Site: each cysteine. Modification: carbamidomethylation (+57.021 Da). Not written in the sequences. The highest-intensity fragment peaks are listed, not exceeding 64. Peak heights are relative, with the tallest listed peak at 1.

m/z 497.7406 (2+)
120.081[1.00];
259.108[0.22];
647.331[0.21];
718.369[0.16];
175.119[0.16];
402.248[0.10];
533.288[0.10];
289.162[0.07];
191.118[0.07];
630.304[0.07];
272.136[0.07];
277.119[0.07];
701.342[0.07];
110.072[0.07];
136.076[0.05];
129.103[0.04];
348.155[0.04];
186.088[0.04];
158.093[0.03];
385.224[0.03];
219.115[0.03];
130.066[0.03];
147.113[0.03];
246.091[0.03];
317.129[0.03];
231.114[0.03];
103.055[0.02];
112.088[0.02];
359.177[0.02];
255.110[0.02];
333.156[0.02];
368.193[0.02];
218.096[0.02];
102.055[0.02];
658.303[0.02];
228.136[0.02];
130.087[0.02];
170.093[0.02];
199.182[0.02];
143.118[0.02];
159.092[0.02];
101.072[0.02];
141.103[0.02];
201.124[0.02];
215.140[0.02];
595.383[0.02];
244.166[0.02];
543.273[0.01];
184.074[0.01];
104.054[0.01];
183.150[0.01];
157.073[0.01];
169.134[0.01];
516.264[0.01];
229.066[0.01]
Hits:
  [Acetyl]-SFANMLNR	confident
Mods: acetylation on the N-terminus
Calculated monoisotopic mass: 993.4702 Da
Precursor error: -3.6 ppm
Matched intensity: 82%
Backbone bonds with an ion: 6 of 7
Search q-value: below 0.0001
Protein match: calcium/calmodulin-dependent protein kinase (camk-1, V5IQT6)
Protein's organism: Neurospora crassa
Residues the ladder does not order: S1-F2
Interpreted peaks: 102.055 a1; 104.054 imm. M; 112.088 imm. R-NH3; 120.081 imm. F; 158.093 y1-NH3; 175.119 y1; 186.088 int. AN; 191.118 int. FA-CO; 218.096 int. NM-CO; 219.115 int. FA; 228.136 int. LN; 246.091 int. NM; 259.108 b2-H2O; 272.136 y2-NH3; 277.119 b2; 289.162 y2; 317.129 int. ANM; 333.156 int. FAN; 348.155 b3; 359.177 int. NML; 385.224 y3-NH3; 402.248 y3; 516.264 y4-NH3; 533.288 y4; 630.304 y5-NH3; 647.331 y5; 701.342 y6-NH3; 718.369 y6

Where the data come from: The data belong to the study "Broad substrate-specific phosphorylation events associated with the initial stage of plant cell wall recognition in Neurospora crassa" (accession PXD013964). Origin (species): Neurospora crassa. The sample: strain: FGSC 2489; genotype: wild type; medium: Vogel's salts, pre-grown on 2% sucrose; treatment: cellobiose; dose: 0.5%; time: 2 minute. Peptides were generated by digestion with trypsin. Mass spectrometer: Q Exactive.